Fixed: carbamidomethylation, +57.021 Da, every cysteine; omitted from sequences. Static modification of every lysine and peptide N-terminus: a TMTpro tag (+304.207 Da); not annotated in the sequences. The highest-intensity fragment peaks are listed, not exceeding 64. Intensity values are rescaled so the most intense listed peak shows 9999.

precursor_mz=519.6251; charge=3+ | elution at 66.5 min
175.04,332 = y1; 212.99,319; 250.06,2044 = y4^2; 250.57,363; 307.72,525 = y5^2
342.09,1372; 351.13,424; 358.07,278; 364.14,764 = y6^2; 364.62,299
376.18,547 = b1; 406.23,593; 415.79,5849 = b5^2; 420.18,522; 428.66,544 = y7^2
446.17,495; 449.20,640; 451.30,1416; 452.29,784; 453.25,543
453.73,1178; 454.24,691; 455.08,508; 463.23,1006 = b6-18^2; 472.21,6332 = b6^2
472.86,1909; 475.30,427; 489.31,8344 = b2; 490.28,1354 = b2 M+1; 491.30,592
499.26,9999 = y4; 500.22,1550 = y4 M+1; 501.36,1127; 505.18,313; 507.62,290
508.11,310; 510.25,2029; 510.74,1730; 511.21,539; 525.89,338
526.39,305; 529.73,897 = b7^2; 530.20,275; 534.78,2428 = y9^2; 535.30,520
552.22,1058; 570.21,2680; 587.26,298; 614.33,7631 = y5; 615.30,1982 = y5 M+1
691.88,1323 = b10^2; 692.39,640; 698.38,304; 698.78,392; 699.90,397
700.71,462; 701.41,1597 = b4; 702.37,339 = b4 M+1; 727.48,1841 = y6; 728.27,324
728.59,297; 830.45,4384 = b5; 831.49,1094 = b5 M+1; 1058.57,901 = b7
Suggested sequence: ALPDELDPQVR (high, 99%)
Modified residues: only the fixed ones | Chemical formula: C62[13C]7H114N16[15N]2O22 | Calculated mass: 1555.8531 Da | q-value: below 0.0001 | From protein: HTH cro/C1-type domain-containing protein (KY5_4912, A0A291QDP2) | Location: 6-16

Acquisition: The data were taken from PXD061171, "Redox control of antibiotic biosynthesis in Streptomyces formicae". Sample species: Streptomyces formicae. Experimental condition: material: whole-cell biomass; medium: SFM agar; time: 5 days growth. Proteolysis was carried out with trypsin. Note that the data were acquired on Orbitrap Eclipse with CID fragmentation. Fragments were measured at unit resolution, so match them within 0.5 m/z.